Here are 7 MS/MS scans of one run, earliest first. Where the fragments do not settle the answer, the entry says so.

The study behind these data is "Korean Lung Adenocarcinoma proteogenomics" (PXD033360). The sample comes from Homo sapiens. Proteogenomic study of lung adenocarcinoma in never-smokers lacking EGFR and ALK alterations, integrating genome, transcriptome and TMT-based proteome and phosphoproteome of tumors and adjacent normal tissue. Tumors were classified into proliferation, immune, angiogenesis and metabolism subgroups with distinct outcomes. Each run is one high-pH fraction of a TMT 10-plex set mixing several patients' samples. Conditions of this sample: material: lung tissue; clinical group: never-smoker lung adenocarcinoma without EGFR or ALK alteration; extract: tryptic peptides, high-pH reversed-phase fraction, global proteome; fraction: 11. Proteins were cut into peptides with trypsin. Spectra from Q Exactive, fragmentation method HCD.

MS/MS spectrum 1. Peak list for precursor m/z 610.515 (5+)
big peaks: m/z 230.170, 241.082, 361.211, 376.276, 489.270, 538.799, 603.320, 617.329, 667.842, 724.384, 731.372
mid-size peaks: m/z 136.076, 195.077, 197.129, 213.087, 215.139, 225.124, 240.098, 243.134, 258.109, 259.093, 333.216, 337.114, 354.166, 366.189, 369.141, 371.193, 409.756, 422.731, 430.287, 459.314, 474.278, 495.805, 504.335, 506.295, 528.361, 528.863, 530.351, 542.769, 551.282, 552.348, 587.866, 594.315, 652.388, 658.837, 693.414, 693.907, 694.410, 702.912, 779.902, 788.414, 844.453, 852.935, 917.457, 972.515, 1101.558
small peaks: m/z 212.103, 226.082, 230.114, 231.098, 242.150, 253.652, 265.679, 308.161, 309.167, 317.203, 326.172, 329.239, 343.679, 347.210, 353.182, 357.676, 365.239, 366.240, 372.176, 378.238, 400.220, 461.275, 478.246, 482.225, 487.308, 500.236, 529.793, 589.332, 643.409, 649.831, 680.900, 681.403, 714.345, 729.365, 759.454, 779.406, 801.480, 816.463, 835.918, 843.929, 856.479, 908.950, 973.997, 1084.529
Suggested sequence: [TMT6plex]-MQQNIQELEEQLEEEESARQK[TMT6plex] picked at isotope +1
How sure: 99%
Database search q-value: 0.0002
Taxon: Homo sapiens
Peak labels: 376.276 = y1, 504.335 = y2, 366.240 = y4 2+, 409.756 = y5 2+, 474.278 = y6 2+, 538.799 = y7 2+, 603.320 = y8 2+, 667.842 = y9 2+, 724.384 = y10 2+, 788.414 = y11 2+, 852.935 = y12 2+, 917.457 = y13 2+, 973.997 = y14 2+, 361.211 = b1, 489.270 = b2, 617.329 = b3, 731.372 = b4, 844.453 = b5, 972.515 = b6, 1101.558 = b7, 487.308 = y2-NH3, 643.409 = y3-NH3, 801.480 = y5-NH3, 529.793 = y7-H2O 2+, 594.315 = y8-H2O 2+, 658.837 = y9-H2O 2+, 779.406 = y11-H2O 2+, 779.902 = y11-NH3 2+, 843.929 = y12-H2O 2+, 908.950 = y13-NH3 2+, 714.345 = b4-NH3, 1084.529 = b7-NH3, 333.216 = a1, 461.275 = a2, 589.332 = a3, 816.463 = a5, 215.139 = int(EL-CO), 225.124 = int(EL-H2O), 230.114 = int(QE-CO), 231.098 = int(EE-CO), 240.098 = int(QE-H2O), 241.082 = int(EE-H2O), 242.150 = int(IQ), 243.134 = int(EL), 258.109 = int(QE), 259.093 = int(EE), 353.182 = int(IQE-H2O), 354.166 = int(ELE-H2O), 371.193 = int(IQE), 372.176 = int(ELE), 500.236 = int(QELE), 230.170 = cleaved tag

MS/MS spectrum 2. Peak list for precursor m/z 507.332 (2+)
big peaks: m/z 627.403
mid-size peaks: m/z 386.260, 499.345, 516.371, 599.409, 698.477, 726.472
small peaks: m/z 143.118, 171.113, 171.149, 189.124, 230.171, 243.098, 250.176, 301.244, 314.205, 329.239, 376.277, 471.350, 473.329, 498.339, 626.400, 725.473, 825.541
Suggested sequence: [TMT6plex]-VGLQVVAV
How sure: 99%
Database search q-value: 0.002
Taxon: Homo sapiens
Peak labels: 189.124 = y2, 329.239 = b1, 386.260 = b2, 499.345 = b3, 627.403 = b4, 726.472 = b5, 825.541 = b6, 171.113 = y2-H2O, 301.244 = a1, 471.350 = a3, 599.409 = a4, 698.477 = a5, 230.171 = cleaved tag

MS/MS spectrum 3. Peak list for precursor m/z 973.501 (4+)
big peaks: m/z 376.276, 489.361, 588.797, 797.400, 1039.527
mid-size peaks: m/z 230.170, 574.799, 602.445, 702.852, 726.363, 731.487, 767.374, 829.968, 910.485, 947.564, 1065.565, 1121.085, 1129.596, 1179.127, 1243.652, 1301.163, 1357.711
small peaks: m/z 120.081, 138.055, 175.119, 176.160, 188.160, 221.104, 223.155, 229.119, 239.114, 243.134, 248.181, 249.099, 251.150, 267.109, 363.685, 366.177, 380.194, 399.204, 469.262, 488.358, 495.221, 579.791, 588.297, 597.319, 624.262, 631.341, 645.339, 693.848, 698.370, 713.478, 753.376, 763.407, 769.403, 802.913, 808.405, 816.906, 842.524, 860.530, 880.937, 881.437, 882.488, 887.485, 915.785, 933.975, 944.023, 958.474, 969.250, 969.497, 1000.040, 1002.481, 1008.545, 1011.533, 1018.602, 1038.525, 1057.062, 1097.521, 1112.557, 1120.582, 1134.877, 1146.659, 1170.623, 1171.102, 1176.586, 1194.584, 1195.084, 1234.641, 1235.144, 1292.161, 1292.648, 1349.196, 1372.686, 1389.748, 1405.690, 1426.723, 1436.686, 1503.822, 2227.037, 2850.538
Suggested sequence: [TMT6plex]-EQQEAIEHIDEVQ[Ammonia-loss]NEIDRLNEQASEEILK[TMT6plex]
How sure: 45%
Peak labels: 376.276 = y1, 489.361 = y2, 602.445 = y3, 731.487 = y4, 860.530 = y5, 947.564 = y6, 1018.602 = y7, 1146.659 = y8, 1389.748 = y10, 829.968 = y12 2+, 887.485 = y13 2+, 944.023 = y14 2+, 1008.545 = y15 2+, 1065.565 = y16 2+, 1121.085 = y17 2+, 1170.623 = y18 2+, 1235.144 = y19 2+, 1292.648 = y20 2+, 1349.196 = y21 2+, 1194.584 = b8, 881.437 = b13 2+, 1195.084 = b18 2+, 915.785 = b21 3+, 958.474 = b22 3+, 1134.877 = b27 3+, 713.478 = y4-H2O, 842.524 = y5-H2O, 1000.040 = y15-NH3 2+, 1057.062 = y16-NH3 2+, 469.262 = b2-H2O, 597.319 = b3-H2O, 726.363 = b4-H2O, 797.400 = b5-H2O, 910.485 = b6-H2O, 1039.527 = b7-H2O, 1176.586 = b8-H2O, 588.797 = b8-H2O 2+, 645.339 = b9-H2O 2+, 1405.690 = b10-NH3, 702.852 = b10-H2O 2+, 767.374 = b11-H2O 2+, 816.906 = b12-H2O 2+, 969.250 = precursor-NH3 4+, 223.155 = int(HI-CO), 229.119 = int(ID), 239.114 = int(EH-CO), 243.134 = int(IE), 249.099 = int(EH-H2O), 251.150 = int(HI), 267.109 = int(EH), 366.177 = int(HID), 380.194 = int(IEH), 495.221 = int(EHID), 230.170 = cleaved tag, 969.497 = precursor-NH3 4+ 13C

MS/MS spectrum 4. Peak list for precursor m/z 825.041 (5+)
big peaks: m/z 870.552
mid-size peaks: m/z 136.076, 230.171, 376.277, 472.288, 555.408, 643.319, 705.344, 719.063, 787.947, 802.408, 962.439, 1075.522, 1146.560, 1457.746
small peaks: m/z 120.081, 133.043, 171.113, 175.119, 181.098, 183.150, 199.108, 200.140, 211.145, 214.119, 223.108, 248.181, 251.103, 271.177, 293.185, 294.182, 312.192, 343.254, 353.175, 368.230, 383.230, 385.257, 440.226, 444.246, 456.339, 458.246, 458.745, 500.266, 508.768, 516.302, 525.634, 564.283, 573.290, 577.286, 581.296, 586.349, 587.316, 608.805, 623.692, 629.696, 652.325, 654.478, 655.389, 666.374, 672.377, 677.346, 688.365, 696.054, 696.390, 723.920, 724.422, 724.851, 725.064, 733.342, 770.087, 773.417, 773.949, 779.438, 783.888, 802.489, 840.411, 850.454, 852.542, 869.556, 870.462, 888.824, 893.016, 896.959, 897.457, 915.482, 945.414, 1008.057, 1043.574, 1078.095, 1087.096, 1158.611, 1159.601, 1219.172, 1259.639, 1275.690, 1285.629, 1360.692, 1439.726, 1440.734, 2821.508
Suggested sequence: [TMT6plex]-LLVVTDPRADHQPLTEASYVNLPTIALC[Carbamidomethyl]NTDSPLR picked at isotope +2
How sure: 90%
Runners-up: [TMT6plex]-LLVVTDPRADHQPLTEASYVN[Deamidated]LPTIALC[Carbamidomethyl]NTDSPLR picked at isotope +1 [10%]
Either deamidation, or the instrument picked a heavier isotope.
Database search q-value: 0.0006
Peak labels for the first candidate: 175.119 = y1, 385.257 = y3, 472.288 = y4, 587.316 = y5, 688.365 = y6, 802.408 = y7, 962.439 = y8, 1075.522 = y9, 1146.560 = y10, 1259.639 = y11, 1360.692 = y12, 1457.746 = y13, 343.254 = b1, 456.339 = b2, 555.408 = b3, 654.478 = b4, 870.552 = b6, 655.389 = b10 2+, 723.920 = b11 2+, 787.947 = b12 2+, 525.634 = b12 3+, 893.016 = b14 2+, 1008.057 = b16 2+, 672.377 = b16 3+, 1043.574 = b17 2+, 696.054 = b17 3+, 1087.096 = b18 2+, 725.064 = b18 3+, 850.454 = b21 3+, 271.177 = y2-NH3, 368.230 = y3-NH3, 945.414 = y8-NH3, 1439.726 = y13-H2O, 852.542 = b6-H2O, 779.438 = b12-NH3 2+, 1078.095 = b18-H2O 2+, 171.113 = int(PT-CO), 181.098 = int(PT-H2O), 183.150 = int(PL-CO), 199.108 = int(PT), 211.145 = int(PL), 214.119 = int(VN), 223.108 = int(SY-CO), 251.103 = int(SY), 294.182 = int(PLT-H2O), 312.192 = int(PLT), 383.230 = int(PTIA), 440.226 = int(DPRA), 458.246 = int(IALC[Carbamidomethyl]), 577.286 = int(PRADH), 705.344 = int(PRADHQ), 133.043 = imm C(cam), 136.076 = imm Y, 230.171 = cleaved tag, 696.390 = b17 3+ 13C, 724.422 = b11 2+ 13C, 1440.734 = y13-H2O 13C

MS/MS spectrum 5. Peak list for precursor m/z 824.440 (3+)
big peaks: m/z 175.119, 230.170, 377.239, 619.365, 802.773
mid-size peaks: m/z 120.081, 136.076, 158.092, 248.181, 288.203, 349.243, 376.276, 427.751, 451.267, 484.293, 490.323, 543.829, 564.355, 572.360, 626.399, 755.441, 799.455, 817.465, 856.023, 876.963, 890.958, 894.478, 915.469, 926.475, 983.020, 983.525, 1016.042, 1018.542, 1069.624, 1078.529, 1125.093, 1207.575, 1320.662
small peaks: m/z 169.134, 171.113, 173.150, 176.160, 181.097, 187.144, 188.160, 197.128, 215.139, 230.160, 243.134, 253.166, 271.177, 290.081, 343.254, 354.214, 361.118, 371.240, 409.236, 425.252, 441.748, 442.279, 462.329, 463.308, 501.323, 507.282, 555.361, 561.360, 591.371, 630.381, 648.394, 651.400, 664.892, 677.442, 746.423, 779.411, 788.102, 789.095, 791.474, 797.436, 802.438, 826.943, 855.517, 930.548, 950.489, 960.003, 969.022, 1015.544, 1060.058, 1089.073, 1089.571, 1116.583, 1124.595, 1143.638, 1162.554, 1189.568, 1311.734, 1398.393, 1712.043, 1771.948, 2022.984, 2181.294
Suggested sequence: [TMT6plex]-FLEPTLRLEYC[Carbamidomethyl]EALAM[Oxidation]LR picked at isotope +1
How sure: 99%
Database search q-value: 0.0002
Taxon: Homo sapiens
Peak labels: 175.119 = y1, 288.203 = y2, 377.239 = b1, 490.323 = b2, 619.365 = b3, 817.465 = b5, 930.548 = b6, 543.829 = b7 2+, 664.892 = b9 2+, 746.423 = b10 2+, 890.958 = b12 2+, 926.475 = b13 2+, 983.020 = b14 2+, 1018.542 = b15 2+, 158.092 = y1-NH3, 271.177 = y2-NH3, 371.240 = y3-CH4SO, 442.279 = y4-CH4SO, 555.361 = y5-CH4SO, 626.399 = y6-CH4SO, 755.441 = y7-CH4SO, 915.469 = y8-CH4SO, 1078.529 = y9-CH4SO, 1207.575 = y10-CH4SO, 1320.662 = y11-CH4SO, 799.455 = b5-H2O, 1069.624 = b7-NH3, 349.243 = a1, 462.329 = a2, 591.371 = a3, 802.773 = precursor-CH4SO 3+, 361.118 = int(C[Carbamidomethyl]EA), 120.081 = imm F, 136.076 = imm Y, 230.170 = cleaved tag, 983.525 = b14 2+ 13C

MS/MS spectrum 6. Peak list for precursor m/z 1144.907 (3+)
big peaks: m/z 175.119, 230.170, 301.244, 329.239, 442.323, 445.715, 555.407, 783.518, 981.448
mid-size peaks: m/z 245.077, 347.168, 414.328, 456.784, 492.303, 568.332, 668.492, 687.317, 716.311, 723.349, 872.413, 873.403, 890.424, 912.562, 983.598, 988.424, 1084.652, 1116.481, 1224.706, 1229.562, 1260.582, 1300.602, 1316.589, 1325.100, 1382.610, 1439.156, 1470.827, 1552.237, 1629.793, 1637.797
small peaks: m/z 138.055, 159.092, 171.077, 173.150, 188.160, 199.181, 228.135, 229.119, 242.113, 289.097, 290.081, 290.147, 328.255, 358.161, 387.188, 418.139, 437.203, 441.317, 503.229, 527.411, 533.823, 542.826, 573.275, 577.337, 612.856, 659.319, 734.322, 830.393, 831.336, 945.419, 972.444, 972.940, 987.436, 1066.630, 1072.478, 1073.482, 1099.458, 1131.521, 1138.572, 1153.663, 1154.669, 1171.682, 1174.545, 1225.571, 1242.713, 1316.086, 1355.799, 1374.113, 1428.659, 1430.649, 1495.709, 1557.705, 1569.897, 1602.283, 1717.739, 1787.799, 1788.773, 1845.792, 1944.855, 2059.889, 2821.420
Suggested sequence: [TMT6plex]-VLILDEATSALDVQC[Carbamidomethyl]EQALQDWNSRGDR picked at isotope +1
How sure: 99%
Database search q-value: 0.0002
Taxon: Homo sapiens
Peak labels: 175.119 = y1, 290.147 = y2, 347.168 = y3, 890.424 = y7, 445.715 = y7 2+, 503.229 = y8 2+, 659.319 = y11 2+, 723.349 = y12 2+, 981.448 = y16 2+, 1174.545 = y20 2+, 1260.582 = y22 2+, 1325.100 = y23 2+, 1382.610 = y24 2+, 1439.156 = y25 2+, 1495.709 = y26 2+, 1552.237 = y27 2+, 329.239 = b1, 442.323 = b2, 555.407 = b3, 668.492 = b4, 783.518 = b5, 912.562 = b6, 983.598 = b7, 1084.652 = b8, 1171.682 = b9, 1242.713 = b10, 1355.799 = b11, 1470.827 = b12, 1569.897 = b13, 573.275 = y5-NH3, 687.317 = y6-NH3, 872.413 = y7-H2O, 873.403 = y7-NH3, 437.203 = y7-NH3 2+, 987.436 = y8-H2O, 988.424 = y8-NH3, 1116.481 = y9-NH3, 1229.562 = y10-NH3, 1300.602 = y11-NH3, 1428.659 = y12-NH3, 1557.705 = y13-NH3, 1717.739 = y14-NH3, 1845.792 = y15-NH3, 1944.855 = y16-NH3, 972.444 = y16-H2O 2+, 972.940 = y16-NH3 2+, 2059.889 = y17-NH3, 1316.086 = y23-H2O 2+, 1316.589 = y23-NH3 2+, 1374.113 = y24-NH3 2+, 1430.649 = y25-NH3 2+, 1066.630 = b8-H2O, 1153.663 = b9-H2O, 1224.706 = b10-H2O, 301.244 = a1, 414.328 = a2, 527.411 = a3, 1138.572 = precursor-H2O 3+, 228.135 = int(VQ), 229.119 = int(LD), 245.077 = int(DE), 289.097 = int(QC[Carbamidomethyl]), 290.081 = int(C[Carbamidomethyl]E), 358.161 = int(LDE), 387.188 = int(SALD), 418.139 = int(QC[Carbamidomethyl]E), 159.092 = imm W, 230.170 = cleaved tag, 1154.669 = b9-H2O 13C

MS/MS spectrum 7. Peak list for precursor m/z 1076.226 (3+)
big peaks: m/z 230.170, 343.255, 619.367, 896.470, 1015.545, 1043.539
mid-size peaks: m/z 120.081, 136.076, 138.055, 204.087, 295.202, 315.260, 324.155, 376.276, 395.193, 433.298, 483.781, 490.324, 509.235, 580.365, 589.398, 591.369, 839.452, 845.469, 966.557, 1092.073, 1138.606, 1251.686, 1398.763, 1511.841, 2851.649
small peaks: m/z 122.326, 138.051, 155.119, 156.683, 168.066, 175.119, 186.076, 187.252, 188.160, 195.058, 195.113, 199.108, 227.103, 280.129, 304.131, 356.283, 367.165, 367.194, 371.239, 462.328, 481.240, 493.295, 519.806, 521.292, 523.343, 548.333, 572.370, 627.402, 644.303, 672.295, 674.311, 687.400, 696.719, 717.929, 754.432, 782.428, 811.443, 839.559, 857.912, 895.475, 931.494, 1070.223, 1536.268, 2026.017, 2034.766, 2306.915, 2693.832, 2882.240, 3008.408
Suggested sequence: [TMT6plex]-LFEYGGFPPEANYLFLGDYVDRGK[TMT6plex] picked at isotope +1
How sure: 99%
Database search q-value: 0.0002
Taxon: Homo sapiens
Peak labels: 376.276 = y1, 433.298 = y2, 589.398 = y3, 295.202 = y3 2+, 966.557 = y6, 483.781 = y6 2+, 1138.606 = y8, 1251.686 = y9, 1398.763 = y10, 1511.841 = y11, 1092.073 = y17 2+, 343.255 = b1, 490.324 = b2, 619.367 = b3, 782.428 = b4, 839.452 = b5, 896.470 = b6, 1043.539 = b7, 572.370 = y3-NH3, 687.400 = y4-NH3, 315.260 = a1, 462.328 = a2, 591.369 = a3, 754.432 = a4, 1015.545 = a7, 1070.223 = precursor-NH3 3+, 195.113 = int(PP), 199.108 = int(PE-CO), 227.103 = int(PE), 324.155 = int(PPE), 395.193 = int(PPEA), 509.235 = int(PPEAN), 672.295 = int(PPEANY), 120.081 = imm F, 136.076 = imm Y, 230.170 = cleaved tag